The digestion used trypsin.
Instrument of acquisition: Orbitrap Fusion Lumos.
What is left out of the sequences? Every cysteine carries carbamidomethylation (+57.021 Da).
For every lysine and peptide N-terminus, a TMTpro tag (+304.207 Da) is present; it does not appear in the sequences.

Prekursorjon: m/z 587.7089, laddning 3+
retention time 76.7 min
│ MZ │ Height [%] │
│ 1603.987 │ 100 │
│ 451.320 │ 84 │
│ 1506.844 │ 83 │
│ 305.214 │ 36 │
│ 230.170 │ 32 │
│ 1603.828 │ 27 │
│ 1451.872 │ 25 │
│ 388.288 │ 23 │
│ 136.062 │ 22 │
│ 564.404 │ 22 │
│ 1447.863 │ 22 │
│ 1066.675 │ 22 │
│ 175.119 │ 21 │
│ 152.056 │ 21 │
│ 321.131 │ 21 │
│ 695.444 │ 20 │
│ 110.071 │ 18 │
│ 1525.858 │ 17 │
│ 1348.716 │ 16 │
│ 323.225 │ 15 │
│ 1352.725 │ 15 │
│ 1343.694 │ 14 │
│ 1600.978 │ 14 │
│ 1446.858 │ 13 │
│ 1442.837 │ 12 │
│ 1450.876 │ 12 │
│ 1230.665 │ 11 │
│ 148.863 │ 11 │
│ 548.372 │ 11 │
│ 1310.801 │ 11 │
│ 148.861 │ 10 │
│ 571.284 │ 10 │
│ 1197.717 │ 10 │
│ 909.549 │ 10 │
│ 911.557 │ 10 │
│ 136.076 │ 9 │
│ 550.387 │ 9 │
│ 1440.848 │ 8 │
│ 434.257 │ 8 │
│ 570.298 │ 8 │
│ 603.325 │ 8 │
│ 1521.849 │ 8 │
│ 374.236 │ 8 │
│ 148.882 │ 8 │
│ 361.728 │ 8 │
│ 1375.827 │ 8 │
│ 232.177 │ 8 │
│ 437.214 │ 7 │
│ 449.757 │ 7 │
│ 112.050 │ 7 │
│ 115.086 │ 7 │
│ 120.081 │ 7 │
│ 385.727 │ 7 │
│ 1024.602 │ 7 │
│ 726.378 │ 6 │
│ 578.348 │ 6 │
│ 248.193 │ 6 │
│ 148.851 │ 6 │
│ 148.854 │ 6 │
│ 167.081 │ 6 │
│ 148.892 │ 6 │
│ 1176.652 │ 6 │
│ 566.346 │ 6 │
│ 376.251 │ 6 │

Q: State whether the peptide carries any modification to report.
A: The answer is no.

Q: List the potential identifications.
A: KTLDMIK (confidence 0.98)

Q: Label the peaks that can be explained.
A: 451.32 [y_1] | 564.40 [y_2] | 695.44 [y_3] | 1024.60 [y_6] | 1066.68 [b_4] | 1197.72 [b_5] | 1310.80 [b_6] | 305.21 [whole tag]

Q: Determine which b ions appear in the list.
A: b4, b5 and b6.

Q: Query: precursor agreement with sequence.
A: Computed m/z 587.7090, giving -0.2 ppm error.

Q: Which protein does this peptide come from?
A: Endoplasmin (Hsp90b1, P08113), residues 467 to 473.